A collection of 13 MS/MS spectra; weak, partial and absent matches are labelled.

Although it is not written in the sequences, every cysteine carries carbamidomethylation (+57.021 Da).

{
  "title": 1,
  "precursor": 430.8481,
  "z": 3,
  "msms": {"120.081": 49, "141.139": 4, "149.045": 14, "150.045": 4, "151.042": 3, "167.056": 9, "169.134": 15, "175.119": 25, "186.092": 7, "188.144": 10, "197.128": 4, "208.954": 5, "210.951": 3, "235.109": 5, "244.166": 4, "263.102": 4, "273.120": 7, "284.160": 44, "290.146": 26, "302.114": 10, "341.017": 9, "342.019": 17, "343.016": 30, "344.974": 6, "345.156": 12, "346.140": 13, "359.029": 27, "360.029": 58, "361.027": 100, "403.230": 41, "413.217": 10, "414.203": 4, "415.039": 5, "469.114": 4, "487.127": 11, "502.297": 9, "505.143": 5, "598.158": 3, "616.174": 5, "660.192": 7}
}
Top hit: none found
Observed mass: 1289.522 Da

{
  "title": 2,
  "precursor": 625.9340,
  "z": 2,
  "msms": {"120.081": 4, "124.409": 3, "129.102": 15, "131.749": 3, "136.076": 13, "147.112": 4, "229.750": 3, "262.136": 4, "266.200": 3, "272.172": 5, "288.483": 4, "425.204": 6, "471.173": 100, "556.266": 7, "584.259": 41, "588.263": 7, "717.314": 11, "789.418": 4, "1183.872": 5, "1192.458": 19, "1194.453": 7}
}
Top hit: no reliable match
Observed mass: 1249.853 Da

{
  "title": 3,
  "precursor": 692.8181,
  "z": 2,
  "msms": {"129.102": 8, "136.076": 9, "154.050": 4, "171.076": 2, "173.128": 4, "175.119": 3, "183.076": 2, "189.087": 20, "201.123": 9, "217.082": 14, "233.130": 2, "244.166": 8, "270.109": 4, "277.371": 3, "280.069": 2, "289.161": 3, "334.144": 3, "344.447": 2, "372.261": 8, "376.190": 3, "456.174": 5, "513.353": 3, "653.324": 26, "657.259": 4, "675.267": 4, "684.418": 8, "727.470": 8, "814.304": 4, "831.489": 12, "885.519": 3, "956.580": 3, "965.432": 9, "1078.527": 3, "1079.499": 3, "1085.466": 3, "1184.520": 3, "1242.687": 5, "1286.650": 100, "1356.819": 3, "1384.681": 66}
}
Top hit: unassigned
Observed mass: 1383.622 Da

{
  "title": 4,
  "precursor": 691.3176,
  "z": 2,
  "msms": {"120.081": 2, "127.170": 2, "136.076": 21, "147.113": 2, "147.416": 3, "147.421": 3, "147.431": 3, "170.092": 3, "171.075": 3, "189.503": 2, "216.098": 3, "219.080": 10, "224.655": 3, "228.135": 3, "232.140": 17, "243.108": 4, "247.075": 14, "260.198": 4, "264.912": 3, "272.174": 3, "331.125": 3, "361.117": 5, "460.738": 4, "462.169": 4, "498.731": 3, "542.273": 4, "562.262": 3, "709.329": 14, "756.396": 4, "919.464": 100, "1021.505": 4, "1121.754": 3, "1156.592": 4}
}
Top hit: MDNTPLFNTDGR selected as M+1
Match probability: 85%
Modifications: none
Calculated mass: 1379.6140 Da
Explained intensity: 66%
Cleavages seen: 6 of 11
Observed mass: 1380.621 Da (M+1 peak)
Fragment ions: {"imm F": 120.081, "int(NT)": 216.098, "a2": 219.080, "y2": 232.140, "b2": 247.075, "int(DNT)": 331.125, "b3": 361.117, "b4": 462.169, "y5": 562.262, "y6": 709.329, "y8": 919.464}

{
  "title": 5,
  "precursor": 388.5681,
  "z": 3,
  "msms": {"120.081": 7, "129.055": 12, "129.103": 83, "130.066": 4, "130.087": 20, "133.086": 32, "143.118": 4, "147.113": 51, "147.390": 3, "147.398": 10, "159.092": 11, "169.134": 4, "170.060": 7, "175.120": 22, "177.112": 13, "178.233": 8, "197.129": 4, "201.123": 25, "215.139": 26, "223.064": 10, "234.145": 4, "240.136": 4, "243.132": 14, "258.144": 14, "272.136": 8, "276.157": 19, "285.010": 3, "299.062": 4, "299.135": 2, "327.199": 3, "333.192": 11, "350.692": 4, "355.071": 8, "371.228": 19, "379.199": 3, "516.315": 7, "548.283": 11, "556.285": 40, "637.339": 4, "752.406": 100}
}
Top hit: no peptide assigned
Observed mass: 1162.682 Da

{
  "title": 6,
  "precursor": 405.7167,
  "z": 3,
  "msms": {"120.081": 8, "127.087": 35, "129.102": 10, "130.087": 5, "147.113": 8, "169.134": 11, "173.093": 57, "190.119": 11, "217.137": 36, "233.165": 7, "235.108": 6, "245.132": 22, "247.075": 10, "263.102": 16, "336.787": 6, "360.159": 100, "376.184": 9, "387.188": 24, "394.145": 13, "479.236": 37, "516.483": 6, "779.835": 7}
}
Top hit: no confident match
Observed mass: 1214.128 Da

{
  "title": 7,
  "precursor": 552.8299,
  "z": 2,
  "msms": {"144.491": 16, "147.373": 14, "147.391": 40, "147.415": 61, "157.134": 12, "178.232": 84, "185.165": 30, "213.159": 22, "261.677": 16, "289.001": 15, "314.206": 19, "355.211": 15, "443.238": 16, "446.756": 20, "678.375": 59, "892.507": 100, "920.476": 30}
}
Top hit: VLTIVHSHAK
Match probability: 70%
Observed mass: 1103.645 Da
Fragment ions: {"a2": 185.165, "b2": 213.159, "b3": 314.206, "y3": 355.211, "y8 2+": 446.756, "y6": 678.375, "y8": 892.507}

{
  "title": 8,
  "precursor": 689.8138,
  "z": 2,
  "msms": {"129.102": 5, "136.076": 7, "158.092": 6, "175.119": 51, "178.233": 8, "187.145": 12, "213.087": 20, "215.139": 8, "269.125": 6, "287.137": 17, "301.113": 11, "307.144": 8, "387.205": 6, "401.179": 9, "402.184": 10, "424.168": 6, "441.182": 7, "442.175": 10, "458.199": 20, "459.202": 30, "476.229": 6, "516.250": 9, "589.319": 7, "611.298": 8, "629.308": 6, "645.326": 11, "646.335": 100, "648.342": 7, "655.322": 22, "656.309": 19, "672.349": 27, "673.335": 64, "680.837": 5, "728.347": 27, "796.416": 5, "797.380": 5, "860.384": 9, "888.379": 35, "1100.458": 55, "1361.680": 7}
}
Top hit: RQDWAACPDIF
Match probability: 70%
Observed mass: 1377.613 Da
Fragment ions: {"b6": 728.347, "a7": 860.384, "b7": 888.379, "b9": 1100.458}

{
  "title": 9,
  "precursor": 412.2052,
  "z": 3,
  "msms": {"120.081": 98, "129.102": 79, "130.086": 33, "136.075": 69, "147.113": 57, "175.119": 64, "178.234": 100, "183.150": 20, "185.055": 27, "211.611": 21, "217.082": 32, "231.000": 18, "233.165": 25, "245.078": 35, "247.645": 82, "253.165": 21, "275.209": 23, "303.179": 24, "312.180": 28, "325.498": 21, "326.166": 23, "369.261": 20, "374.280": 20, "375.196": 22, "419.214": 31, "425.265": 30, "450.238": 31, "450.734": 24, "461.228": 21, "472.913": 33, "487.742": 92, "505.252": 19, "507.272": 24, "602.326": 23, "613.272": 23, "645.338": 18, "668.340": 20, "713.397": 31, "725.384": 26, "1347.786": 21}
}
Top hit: none found
Observed mass: 1233.594 Da

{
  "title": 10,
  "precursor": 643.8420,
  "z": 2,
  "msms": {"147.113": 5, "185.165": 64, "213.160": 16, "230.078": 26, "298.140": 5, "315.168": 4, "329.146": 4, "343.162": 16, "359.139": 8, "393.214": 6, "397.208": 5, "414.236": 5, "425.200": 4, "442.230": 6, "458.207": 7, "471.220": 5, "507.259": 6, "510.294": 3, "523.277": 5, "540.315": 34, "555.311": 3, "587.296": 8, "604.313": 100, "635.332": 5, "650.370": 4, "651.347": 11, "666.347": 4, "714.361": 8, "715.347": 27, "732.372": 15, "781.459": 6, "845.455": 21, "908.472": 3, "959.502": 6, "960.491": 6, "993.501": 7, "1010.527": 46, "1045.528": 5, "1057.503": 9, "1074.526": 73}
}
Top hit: not identified
Observed mass: 1285.669 Da

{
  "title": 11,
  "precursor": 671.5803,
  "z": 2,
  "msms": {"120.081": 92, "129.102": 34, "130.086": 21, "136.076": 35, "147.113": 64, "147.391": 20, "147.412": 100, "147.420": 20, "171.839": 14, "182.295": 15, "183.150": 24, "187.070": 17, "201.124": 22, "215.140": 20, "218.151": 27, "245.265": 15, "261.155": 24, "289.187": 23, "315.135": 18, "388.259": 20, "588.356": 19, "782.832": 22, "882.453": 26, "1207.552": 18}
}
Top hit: unidentified
Observed mass: 1341.146 Da

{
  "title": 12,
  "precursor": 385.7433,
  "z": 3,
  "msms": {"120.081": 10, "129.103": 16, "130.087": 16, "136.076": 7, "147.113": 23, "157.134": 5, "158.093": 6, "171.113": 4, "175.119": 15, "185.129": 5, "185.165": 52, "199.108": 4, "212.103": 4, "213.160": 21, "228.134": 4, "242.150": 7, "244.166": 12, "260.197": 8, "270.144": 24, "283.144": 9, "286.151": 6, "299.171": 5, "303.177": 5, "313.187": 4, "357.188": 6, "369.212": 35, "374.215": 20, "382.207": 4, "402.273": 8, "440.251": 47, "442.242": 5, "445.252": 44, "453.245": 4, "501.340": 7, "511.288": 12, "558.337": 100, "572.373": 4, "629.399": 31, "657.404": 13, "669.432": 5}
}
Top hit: no peptide assigned
Observed mass: 1154.208 Da

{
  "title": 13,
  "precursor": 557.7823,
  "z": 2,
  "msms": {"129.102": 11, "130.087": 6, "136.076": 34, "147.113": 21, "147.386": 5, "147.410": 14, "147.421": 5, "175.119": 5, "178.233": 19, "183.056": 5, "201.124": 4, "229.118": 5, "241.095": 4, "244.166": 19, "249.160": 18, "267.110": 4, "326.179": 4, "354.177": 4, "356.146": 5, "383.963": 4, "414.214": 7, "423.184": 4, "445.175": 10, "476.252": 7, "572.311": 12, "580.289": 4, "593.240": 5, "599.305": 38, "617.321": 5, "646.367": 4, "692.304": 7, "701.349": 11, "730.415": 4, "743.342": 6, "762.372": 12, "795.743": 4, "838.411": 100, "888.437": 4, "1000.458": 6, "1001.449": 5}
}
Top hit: YLHEYYVK
Match probability: 90%
Modifications: none
Calculated mass: 1113.5495 Da
Explained intensity: 52%
Cleavages seen: 5 of 7
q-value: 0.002
Observed mass: 1113.550 Da
Fragment ions: {"y1-H2O": 129.102, "y1-NH3": 130.087, "imm Y": 136.076, "y1": 147.113, "a2": 249.160, "int(HE)": 267.110, "b3": 414.214, "y7 2+": 476.252, "y4": 572.311, "int(HEYY)": 593.240, "y5": 701.349, "y6": 838.411}

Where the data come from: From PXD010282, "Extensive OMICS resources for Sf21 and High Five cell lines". Species in the dataset: Spodoptera frugiperda and Trichoplusia ni. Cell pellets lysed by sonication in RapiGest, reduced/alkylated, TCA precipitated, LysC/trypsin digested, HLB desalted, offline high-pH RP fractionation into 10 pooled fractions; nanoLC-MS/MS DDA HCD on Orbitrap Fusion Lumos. Digest: trypsin. Note that fragments of known charge are reported as if singly charged.